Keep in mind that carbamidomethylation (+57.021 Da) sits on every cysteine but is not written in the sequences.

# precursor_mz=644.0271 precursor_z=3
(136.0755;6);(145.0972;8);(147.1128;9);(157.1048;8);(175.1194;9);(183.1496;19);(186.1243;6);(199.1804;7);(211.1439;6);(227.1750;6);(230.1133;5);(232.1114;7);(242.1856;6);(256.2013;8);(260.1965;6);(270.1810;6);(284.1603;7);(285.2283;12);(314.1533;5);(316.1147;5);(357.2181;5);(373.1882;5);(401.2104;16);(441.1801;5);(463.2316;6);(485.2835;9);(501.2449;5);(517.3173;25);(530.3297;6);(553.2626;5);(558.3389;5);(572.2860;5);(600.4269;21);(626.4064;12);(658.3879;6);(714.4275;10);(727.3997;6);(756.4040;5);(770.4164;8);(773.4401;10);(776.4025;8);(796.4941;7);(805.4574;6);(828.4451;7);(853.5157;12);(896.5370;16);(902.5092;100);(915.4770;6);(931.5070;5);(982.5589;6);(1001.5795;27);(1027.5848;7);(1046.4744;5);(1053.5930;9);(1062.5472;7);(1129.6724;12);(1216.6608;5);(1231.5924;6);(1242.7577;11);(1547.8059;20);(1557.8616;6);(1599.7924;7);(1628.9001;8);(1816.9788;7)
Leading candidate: LSTAEADLKVPFQQAALK
P(correct): 99%
Mods: none; Formula: C87H144N22O27; Mass error: +1.2 ppm; Bond coverage: 12 of 17; Protein match: Gamma-tubulin complex component (LOC112291931, A0A2K1JIM5); Residues: 429-446; Precursor neutral mass: 1929.059 Da; Order not fixed by the main ion series: S2-T3, E5-D7, Q14-A16
Interpreted peaks: 902.5092 is y8; 1001.5795 is y9; 1129.6724 is y10; 1242.7577 is y11; 147.1128 is y1; 1628.9001 is y15; 1816.9788 is y17; 284.1603 is b3-H2O; 805.4574 is y7; 242.1856 is y2-H2O; 1557.8616 is y14; 658.3879 is y6; 260.1965 is y2; 530.3297 is y5; 373.1882 is int. PFQ; 316.1147 is int. EAD; 501.2449 is int. PFQQ; 572.2860 is int. PFQQA

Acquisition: Protonema extracts; anti-GFP (GFP-Trap) immunoprecipitation of Citrine-tagged AARE; SDS-PAGE band excision or on-bead trypsin digestion, C18 StageTips; nanoLC-MS/MS on Orbitrap Q Exactive Plus; Mascot and MaxQuant label-free quantification. Digest: trypsin.